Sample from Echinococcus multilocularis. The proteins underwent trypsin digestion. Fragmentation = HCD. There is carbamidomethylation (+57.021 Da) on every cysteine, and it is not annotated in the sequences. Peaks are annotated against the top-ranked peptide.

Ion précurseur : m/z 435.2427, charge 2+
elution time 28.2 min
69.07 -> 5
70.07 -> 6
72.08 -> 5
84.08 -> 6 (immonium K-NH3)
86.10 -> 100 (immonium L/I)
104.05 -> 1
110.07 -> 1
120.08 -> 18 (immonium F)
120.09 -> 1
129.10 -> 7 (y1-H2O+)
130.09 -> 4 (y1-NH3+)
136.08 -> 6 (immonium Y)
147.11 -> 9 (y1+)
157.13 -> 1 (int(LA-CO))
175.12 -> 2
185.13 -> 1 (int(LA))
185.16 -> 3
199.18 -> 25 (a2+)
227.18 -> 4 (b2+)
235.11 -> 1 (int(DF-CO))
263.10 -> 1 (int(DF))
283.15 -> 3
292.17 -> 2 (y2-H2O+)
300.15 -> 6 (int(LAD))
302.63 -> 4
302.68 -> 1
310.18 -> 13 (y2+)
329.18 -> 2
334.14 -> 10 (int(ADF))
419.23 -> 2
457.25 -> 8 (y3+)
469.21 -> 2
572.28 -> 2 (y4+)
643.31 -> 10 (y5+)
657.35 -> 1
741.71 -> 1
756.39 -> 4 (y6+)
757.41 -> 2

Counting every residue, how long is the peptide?
The peptide is 7 residues long.

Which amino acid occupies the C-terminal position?
The residue is lysine (K).

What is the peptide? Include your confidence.
ILADFYK (prob. 0.99)

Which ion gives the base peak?
The ion at m/z 86.10 is immonium L/I, corresponding to the immonium ion of leucine or isoleucine.